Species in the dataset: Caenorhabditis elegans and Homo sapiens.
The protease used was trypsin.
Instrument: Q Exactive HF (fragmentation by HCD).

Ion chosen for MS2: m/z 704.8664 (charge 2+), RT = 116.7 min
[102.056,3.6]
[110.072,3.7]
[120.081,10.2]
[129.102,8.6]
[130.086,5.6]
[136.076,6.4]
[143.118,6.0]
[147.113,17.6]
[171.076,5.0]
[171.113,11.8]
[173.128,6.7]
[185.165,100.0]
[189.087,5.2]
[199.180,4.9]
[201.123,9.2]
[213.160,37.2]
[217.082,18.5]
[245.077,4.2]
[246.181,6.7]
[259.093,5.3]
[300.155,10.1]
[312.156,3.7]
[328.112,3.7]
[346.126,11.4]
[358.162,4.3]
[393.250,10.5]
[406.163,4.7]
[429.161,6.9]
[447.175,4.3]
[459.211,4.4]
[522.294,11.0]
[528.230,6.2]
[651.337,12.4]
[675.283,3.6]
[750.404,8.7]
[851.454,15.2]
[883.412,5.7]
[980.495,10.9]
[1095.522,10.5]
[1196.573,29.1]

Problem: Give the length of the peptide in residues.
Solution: It has 12 residues.

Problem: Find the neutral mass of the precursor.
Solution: The m/z less the proton mass (1.00728), all multiplied by 2, is 1407.718 Da.

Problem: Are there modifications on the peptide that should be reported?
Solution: Nope.

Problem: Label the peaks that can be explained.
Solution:
147.113: y1
246.181: y2
393.250: y3
522.294: y4
651.337: y5
750.404: y6
851.454: y7
980.495: y8
1095.522: y9
1196.573: y10
213.160: b2
129.102: y1-18
130.086: y1-17
185.165: a2
173.128: internal VT-28
189.087: internal TD-28
201.123: internal VT
217.082: internal TD
245.077: internal DE
259.093: internal EE
328.112: internal TDE-18
346.126: internal TDE
358.162: internal VEE
406.163: internal EEF
447.175: internal TDET
459.211: internal ETVE
102.056: E immonium
120.081: F immonium

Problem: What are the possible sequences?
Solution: LVTDETVEEFVK (0.99)

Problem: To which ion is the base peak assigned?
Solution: The peak at m/z 185.165 is a2: the first 2 residues (LV), charge 1+, minus CO.

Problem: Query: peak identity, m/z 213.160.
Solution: The peak at m/z 213.160 comes from b2, that is, the first 2 residues (LV), charge 1+.

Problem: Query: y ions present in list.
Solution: y1, y2, y3, y4, y5, y6, y7, y8, y9 and y10.